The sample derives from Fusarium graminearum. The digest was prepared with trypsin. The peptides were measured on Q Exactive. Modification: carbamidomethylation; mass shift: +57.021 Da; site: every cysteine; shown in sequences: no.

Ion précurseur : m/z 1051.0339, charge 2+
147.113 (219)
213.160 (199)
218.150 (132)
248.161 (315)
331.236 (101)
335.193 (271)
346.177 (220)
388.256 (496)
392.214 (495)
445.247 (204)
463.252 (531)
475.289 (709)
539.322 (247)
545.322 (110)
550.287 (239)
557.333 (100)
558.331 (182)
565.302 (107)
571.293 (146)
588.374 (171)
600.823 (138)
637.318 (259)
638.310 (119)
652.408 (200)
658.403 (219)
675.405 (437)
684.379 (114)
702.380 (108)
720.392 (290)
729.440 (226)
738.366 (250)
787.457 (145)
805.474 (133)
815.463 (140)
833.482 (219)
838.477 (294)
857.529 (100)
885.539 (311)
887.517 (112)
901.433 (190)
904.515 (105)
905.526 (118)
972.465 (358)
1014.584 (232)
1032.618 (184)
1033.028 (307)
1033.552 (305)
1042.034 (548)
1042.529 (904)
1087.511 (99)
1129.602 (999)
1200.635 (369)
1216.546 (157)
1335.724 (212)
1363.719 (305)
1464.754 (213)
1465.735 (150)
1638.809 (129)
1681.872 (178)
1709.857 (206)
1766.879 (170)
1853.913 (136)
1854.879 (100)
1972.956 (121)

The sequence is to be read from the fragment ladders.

For precursor m/z 1051.0339 and charge 2+: neutral mass 2100.053 Da.

In the y series, reading runs from the C-terminus and begins at water plus a proton (19.018):
y1 147.113: +128.095 = K
y2 248.161: +101.048 = T
y3 335.193: +87.032 = S
y4 392.214: +57.021 = G
y5 463.252: +71.038 = A
y6 550.287: +87.035 = S
y7 637.318: +87.031 = S
y8 738.366: +101.048 = T
y9 901.433: +163.067 = Y
y10 972.465: +71.032 = A
y11 1087.511: +115.046 = D
y12 1216.546: +129.035 = E
Between the last y ion and the whole peptide (MH+): 884.51 = residues left unassigned

b ions: N-terminus first, starting mass one proton (1.007):
b? 545.322: +544.315 = residues left unassigned
b? 658.403: +113.081 = L/I
b? 729.440: +71.037 = A
b? 885.539: +156.099 = tentatively R, or G + V, order unknown
b? 1014.584: +129.045 = E
b? 1129.602: +115.018 = D
b? 1200.635: +71.033 = A
b? 1464.754: +264.119 = tentatively T + Y, order unknown
b? 1638.809: +174.055 = a mass that would fit S + S
b? 1709.857: +71.048 = A
b? 1766.879: +57.022 = G
b? 1853.913: +87.034 = S
Remainder from the last b ion to MH+ minus water: 229.14 = tentatively K + T, order unknown

So far the sequence reads {544.315}LA{156.099}EDAYTSSAGSTK, with masses in place of the unread parts. Any L could be I.

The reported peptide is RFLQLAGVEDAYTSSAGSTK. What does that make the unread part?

RFLQ accounts for the 544.315 gap (calc. 544.312).
GV accounts for the 156.099 gap (calc. 156.090).
Its calculated mass is 2100.049 Da, and the precursor gives 2100.053.

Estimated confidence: secure
Fragment assignments: 147.113 (y1); 248.161 (y2); 335.193 (y3); 392.214 (y4); 463.252 (y5); 550.287 (y6); 637.318 (y7); 738.366 (y8); 901.433 (y9); 972.465 (y10); 1087.511 (y11); 1216.546 (y12); 545.322 (b4); 658.403 (b5); 729.440 (b6); 885.539 (b8); 1014.584 (b9); 1129.602 (b10); 565.302 (b10^2); 1200.635 (b11); 600.823 (b11^2); 1363.719 (b12); 1464.754 (b13); 1638.809 (b15); 1709.857 (b16); 1766.879 (b17); 1853.913 (b18); 445.247 (y5-H2O); 1681.872 (a16); 1042.034 (p-H2O^2); 1042.529 (p-NH3^2)